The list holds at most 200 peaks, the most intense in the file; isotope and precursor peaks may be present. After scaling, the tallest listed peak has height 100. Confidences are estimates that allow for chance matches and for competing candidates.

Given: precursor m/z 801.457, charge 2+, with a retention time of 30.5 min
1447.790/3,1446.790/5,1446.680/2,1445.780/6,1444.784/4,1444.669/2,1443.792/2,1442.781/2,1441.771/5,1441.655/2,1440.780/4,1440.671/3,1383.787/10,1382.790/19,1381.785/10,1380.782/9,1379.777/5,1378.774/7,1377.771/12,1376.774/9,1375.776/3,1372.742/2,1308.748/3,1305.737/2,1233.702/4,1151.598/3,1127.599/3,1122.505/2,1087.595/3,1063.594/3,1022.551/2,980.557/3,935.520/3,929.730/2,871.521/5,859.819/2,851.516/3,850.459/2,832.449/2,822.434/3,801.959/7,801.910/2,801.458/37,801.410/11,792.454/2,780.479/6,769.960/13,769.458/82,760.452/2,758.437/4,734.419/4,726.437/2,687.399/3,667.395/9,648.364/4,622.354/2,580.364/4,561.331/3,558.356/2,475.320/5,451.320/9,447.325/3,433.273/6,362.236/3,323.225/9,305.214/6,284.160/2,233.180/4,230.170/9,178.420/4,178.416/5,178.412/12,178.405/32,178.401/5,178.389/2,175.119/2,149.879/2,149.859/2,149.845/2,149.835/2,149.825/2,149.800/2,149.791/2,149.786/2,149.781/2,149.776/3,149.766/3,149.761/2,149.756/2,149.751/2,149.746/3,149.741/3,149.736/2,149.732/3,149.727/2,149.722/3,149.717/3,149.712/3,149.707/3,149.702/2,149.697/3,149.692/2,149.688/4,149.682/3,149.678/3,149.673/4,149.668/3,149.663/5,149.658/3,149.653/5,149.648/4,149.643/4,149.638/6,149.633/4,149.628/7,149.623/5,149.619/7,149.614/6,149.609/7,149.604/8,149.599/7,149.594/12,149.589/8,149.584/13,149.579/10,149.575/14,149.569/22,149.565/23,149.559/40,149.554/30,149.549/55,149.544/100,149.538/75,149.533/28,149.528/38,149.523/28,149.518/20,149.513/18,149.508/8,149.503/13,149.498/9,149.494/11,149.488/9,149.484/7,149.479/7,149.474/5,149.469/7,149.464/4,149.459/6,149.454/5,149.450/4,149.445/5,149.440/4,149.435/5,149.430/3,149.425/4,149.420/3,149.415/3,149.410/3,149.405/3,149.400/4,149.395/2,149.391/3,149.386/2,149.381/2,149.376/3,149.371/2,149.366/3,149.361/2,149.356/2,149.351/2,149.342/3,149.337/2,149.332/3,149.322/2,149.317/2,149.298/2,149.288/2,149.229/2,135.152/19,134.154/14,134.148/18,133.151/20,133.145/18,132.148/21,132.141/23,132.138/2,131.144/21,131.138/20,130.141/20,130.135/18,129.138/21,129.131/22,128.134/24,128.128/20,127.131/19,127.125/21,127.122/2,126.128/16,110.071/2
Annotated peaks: 126.128: reporter; 127.122: reporter; 127.125: reporter; 127.131: reporter; 128.128: reporter; 128.134: reporter; 129.131: reporter; 129.138: reporter; 130.135: reporter; 130.141: reporter; 131.138: reporter; 131.144: reporter; 132.138: reporter; 132.141: reporter; 132.148: reporter; 133.145: reporter; 133.151: reporter; 134.148: reporter; 134.154: reporter; 135.152: reporter; 305.214: cleaved tag; 362.236: b1; 447.325: a2; 451.320: y1; 475.320: b2; 558.356: b3-CH4SO; 580.364: y2; 622.354: b3; 667.395: y3; 687.399: b4-CH4SO; 758.437: b5-CH4SO; 769.458: precursor-CH4SO 2+; 769.960: precursor-CH4SO 2+ M+1; 780.479: y4; 792.454: precursor-H2O 2+; 801.458: precursor 2+; 801.959: precursor 2+ M+1; 822.434: b5; 851.516: y5; 871.521: b6-CH4SO; 935.520: b6; 980.557: y6; 1022.551: b7; 1063.594: y7-CH4SO; 1087.595: b8-CH4SO; 1127.599: y7; 1151.598: b8
Candidate: (tmtpro)-GLM(ox)EAISEK(tmtpro)
ID confidence: 90%
Explained intensity: 34%
Cleavages seen: 8 of 8
Protein: Grainyhead-like protein 2 homolog (GRHL2, Q6ISB3)
Protein positions: 562-570
Protein's organism: Homo sapiens
Measured neutral mass: 1600.899 Da
Residues the ladder does not order: none

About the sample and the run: Biological source: Homo sapiens. Sample details: strain: HCT116; material: cell lysate; extract: soluble fraction after 48-58 °C heat gradient; multiplexed treatments: water control, O-acetyl-ADP-ribose, ADP-ribose, nicotinamide, NAD, AMP (1 mM each). For digestion, trypsin was used. The spectra come from Orbitrap Fusion Lumos, and fragmentation was by HCD.